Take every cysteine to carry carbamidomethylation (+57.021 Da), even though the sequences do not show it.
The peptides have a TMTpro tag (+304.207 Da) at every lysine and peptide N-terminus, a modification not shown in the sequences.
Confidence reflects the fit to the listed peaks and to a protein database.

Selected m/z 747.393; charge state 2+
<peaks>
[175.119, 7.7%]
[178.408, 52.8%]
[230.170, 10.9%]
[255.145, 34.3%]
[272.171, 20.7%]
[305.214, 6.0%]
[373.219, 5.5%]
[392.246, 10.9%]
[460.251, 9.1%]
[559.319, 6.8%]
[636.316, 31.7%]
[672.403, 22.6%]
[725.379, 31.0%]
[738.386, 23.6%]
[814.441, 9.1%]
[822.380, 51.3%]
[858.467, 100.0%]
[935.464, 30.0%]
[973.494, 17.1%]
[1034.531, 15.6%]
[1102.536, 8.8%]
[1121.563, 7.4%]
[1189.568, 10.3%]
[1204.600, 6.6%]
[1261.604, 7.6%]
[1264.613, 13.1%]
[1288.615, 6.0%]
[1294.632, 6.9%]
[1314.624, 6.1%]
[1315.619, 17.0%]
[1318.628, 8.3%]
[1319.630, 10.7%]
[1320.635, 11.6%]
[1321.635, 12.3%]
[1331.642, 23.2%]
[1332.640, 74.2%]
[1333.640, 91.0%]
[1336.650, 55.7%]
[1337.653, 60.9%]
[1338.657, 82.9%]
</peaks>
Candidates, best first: {"SEDGEIVSTPR": "99%"}
Matched intensity: 41%; Bonds covered: 9 of 10; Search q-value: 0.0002; Protein: Nuclear pore complex protein Nup160 (NUP160, Q12769); Protein positions: 949-959; Species: Homo sapiens; Measured neutral mass: 1492.771 Da; Residues whose order the peaks leave open: G4-E5
Ions assigned:
<peaks>
[175.119, 7.7%] y1
[178.408, 52.8%] ?
[230.170, 10.9%] ?
[255.145, 34.3%] y2-NH3
[272.171, 20.7%] y2
[305.214, 6.0%] tag ion
[373.219, 5.5%] y3
[392.246, 10.9%] b1
[460.251, 9.1%] y4
[559.319, 6.8%] y5
[636.316, 31.7%] b3
[672.403, 22.6%] y6
[725.379, 31.0%] ?
[738.386, 23.6%] prec-H2O++
[814.441, 9.1%] ?
[822.380, 51.3%] b5
[858.467, 100.0%] y8
[935.464, 30.0%] b6
[973.494, 17.1%] y9
[1034.531, 15.6%] b7
[1102.536, 8.8%] y10
[1121.563, 7.4%] b8
[1189.568, 10.3%] ?
[1204.600, 6.6%] b9-H2O
[1261.604, 7.6%] ?
[1264.613, 13.1%] ?
[1288.615, 6.0%] ?
[1294.632, 6.9%] ?
[1314.624, 6.1%] ?
[1315.619, 17.0%] ?
[1318.628, 8.3%] ?
[1319.630, 10.7%] ?
[1320.635, 11.6%] ?
[1321.635, 12.3%] ?
[1331.642, 23.2%] ?
[1332.640, 74.2%] ?
[1333.640, 91.0%] ?
[1336.650, 55.7%] ?
[1337.653, 60.9%] ?
[1338.657, 82.9%] ?
</peaks>

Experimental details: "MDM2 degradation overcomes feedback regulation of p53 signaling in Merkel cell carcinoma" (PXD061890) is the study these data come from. This one is from Homo sapiens. Digest: trypsin. Precursors were fragmented using HCD; instrument: Orbitrap Fusion Lumos.